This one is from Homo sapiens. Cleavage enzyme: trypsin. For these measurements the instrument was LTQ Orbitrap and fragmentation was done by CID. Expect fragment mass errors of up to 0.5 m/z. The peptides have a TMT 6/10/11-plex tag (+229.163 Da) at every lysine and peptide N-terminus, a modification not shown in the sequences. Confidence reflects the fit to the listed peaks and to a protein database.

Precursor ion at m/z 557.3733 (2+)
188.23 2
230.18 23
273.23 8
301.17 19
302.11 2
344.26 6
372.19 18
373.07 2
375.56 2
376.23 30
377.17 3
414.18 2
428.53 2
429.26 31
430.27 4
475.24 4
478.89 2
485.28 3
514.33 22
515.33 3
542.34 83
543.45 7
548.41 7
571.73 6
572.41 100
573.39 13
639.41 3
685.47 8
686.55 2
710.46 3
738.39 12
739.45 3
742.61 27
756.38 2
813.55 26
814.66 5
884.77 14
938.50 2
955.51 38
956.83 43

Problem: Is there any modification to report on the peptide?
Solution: No modification to report.

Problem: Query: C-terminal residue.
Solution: Lysine, symbol K.

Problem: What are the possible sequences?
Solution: AAGLPVK [99%]

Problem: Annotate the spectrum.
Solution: a1 at 273.23 | b1 at 301.17 | a2 at 344.26 | b2 at 372.19 | b2 iso1 at 373.07 | y1 at 376.23 | y1 iso1 at 377.17 | b3 at 429.26 | b3 iso1 at 430.27 | y2 at 475.24 | a4 at 514.33 | b4 at 542.34 | b4 iso1 at 543.45 | p-H2O^2+ at 548.41 | y3 at 572.41 | y3 iso1 at 573.39 | b5 at 639.41 | y4 at 685.47 | y4 iso1 at 686.55 | a6 at 710.46 | b6 at 738.39 | b6 iso1 at 739.45 | y5 at 742.61 | y6 at 813.55 | y6 iso1 at 814.66

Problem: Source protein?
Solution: Major centromere autoantigen B (CENPB, P07199), residues 90 to 96.